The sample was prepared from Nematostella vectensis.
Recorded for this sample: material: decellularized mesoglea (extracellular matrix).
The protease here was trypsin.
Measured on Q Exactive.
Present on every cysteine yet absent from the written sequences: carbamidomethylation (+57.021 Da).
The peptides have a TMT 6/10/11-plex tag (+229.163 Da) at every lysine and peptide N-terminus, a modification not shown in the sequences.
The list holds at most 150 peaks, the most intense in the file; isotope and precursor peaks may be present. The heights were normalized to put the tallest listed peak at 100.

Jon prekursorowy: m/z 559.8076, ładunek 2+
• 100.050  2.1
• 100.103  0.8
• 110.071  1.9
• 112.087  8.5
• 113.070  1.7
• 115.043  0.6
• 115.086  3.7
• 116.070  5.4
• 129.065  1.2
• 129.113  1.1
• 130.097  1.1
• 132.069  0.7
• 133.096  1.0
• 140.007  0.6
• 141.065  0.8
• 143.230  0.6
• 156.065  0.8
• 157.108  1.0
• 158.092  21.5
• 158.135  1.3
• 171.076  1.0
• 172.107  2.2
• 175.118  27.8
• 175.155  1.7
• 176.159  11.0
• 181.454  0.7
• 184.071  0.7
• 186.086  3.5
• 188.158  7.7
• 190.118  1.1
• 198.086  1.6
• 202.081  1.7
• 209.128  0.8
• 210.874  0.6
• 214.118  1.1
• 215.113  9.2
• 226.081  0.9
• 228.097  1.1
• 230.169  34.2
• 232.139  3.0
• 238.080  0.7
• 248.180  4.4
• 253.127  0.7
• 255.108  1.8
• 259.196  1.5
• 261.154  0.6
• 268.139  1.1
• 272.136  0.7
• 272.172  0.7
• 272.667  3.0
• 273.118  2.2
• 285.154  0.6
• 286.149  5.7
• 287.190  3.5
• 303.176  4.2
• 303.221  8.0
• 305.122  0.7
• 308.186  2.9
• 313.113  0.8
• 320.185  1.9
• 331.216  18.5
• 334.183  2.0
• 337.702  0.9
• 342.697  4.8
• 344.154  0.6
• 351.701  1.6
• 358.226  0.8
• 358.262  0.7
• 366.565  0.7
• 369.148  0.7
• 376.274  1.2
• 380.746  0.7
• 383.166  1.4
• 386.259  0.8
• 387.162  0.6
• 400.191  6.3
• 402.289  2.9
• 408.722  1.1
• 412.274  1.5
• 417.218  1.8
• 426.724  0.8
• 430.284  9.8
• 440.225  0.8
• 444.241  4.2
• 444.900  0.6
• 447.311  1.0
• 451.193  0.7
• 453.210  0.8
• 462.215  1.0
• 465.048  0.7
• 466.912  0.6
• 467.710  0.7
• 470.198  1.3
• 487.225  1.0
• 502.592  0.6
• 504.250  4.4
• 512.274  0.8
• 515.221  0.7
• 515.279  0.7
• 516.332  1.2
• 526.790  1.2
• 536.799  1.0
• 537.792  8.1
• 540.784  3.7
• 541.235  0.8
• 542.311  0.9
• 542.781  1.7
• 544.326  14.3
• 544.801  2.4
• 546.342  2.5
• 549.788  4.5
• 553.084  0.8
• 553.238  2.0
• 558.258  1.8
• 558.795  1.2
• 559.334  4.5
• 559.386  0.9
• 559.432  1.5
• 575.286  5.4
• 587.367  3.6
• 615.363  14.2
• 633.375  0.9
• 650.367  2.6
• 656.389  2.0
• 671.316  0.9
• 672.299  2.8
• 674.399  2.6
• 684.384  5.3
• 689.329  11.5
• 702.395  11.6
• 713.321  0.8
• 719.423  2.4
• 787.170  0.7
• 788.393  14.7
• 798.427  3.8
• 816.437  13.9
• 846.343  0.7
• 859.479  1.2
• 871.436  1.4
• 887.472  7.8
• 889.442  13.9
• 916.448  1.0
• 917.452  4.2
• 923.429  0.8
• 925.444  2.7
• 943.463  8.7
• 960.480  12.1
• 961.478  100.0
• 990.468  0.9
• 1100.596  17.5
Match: TVNASNAGR [0.99]
Modified residues: only the fixed ones
Formula: C42[13C]4H80N15[15N]O16
Intensity explained: 48%
Bonds covered: 8 of 8
Source protein: Calponin-homology (CH) domain-containing protein (NEMVEDRAFT_v1g239614, A7RNL3)
Protein positions: 3300-3308
Species: Nematostella vectensis
Peak annotations: 175.118 (y1) | 232.139 (y2) | 303.176 (y3) | 417.218 (y4) | 504.250 (y5) | 575.286 (y6) | 689.329 (y7) | 788.393 (y8) | 331.216 (b1) | 430.284 (b2) | 544.326 (b3) | 615.363 (b4) | 702.395 (b5) | 816.437 (b6) | 887.472 (b7) | 157.108 (y1-H2O) | 158.092 (y1-NH3) | 215.113 (y2-NH3) | 286.149 (y3-NH3) | 400.191 (y4-NH3) | 487.225 (y5-NH3) | 671.316 (y7-H2O) | 672.299 (y7-NH3) | 412.274 (b2-H2O) | 684.384 (b5-H2O) | 798.427 (b6-H2O) | 303.221 (a1) | 402.289 (a2) | 516.332 (a3) | 587.367 (a4) | 674.399 (a5) | 859.479 (a7) | 129.065 (int AG) | 184.071 (int SN-H2O) | 186.086 (int NA) | 202.081 (int SN) | 214.118 (int VN) | 255.108 (int NAS-H2O) | 273.118 (int NAS) | 285.154 (int VNA) | 344.154 (int ASNA) | 387.162 (int NASN) | 112.087 (imm(R-NH3)) | 129.113 (imm(R)) | 230.169 (intact tag)